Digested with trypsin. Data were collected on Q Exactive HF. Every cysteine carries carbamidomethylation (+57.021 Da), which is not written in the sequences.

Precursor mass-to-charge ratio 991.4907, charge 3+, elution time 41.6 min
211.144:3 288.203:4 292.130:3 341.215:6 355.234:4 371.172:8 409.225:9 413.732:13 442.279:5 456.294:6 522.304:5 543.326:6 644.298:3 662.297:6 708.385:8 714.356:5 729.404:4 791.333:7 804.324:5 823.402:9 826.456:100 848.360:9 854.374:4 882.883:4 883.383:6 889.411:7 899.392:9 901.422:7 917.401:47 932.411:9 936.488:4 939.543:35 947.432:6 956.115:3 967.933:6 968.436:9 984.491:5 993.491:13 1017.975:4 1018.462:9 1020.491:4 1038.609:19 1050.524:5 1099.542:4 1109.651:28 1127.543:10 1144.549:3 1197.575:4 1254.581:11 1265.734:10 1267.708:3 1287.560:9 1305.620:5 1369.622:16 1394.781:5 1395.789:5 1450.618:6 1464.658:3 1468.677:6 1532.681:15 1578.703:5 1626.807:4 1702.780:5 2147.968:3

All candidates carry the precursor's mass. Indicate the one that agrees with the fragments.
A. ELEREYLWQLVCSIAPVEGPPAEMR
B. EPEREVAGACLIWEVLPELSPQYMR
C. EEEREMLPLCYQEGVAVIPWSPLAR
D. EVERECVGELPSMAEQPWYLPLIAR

C = EEEREMLPLCYQEGVAVIPWSPLAR.

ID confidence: secure
Annotated peaks: 211.144 is int(LP) | 292.130 is int(YQ) | 371.172 is int(PLC) | 413.732 is y7²⁺ | 456.294 is y4 | 543.326 is y5 | 644.298 is b10²⁺ | 662.297 is int(PLCYQ) | 729.404 is y6 | 804.324 is b6 | 826.456 is y7 | 854.374 is b13²⁺ | 882.883 is b14²⁺ | 883.383 is b14²⁺+i | 889.411 is a7 | 899.392 is b7-H2O | 917.401 is b7 | 932.411 is b15²⁺ | 939.543 is y8 | 967.933 is b16²⁺ | 968.436 is b16²⁺+i | 1038.609 is y9 | 1099.542 is a9 | 1109.651 is y10 | 1127.543 is b9 | 1265.734 is y12 | 1287.560 is b10 | 1394.781 is y13 | 1395.789 is y13+i | 1450.618 is b11 | 1578.703 is b12